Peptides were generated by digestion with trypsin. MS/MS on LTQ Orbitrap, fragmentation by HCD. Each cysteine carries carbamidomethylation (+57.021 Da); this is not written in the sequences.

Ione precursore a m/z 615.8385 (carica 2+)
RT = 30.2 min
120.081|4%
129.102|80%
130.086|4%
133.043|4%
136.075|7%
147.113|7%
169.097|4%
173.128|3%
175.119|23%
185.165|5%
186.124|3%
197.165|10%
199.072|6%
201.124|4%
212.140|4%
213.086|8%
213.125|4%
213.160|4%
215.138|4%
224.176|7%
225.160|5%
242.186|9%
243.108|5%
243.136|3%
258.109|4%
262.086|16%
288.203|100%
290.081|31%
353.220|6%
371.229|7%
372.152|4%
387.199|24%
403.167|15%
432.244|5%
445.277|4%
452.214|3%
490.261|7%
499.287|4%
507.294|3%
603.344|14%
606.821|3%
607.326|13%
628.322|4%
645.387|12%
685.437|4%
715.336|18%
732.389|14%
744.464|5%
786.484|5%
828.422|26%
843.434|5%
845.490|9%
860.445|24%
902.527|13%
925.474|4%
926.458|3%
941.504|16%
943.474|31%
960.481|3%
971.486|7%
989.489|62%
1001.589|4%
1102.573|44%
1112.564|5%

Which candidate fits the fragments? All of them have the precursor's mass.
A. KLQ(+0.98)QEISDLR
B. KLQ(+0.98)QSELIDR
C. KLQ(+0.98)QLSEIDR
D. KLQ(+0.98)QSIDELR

Answer: A

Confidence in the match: secure
Peak assignments: 173.128 (internal IS-CO), 175.119 (y1), 201.124 (internal IS), 215.138 (internal LQ(+0.98)-CO), 224.176 (b2-H2O), 225.160 (b2-NH3), 242.186 (b2), 243.136 (internal LQ(+0.98)), 258.109 (internal Q(+0.98)Q), 288.203 (y2), 353.220 (b3-H2O), 371.229 (b3), 490.261 (y4), 499.287 (b4), 603.344 (y5), 607.326 (precursor-NH3++), 732.389 (y6), 860.445 (y7), 943.474 (b8), 971.486 (y8-H2O), 989.489 (y8), 1102.573 (y9)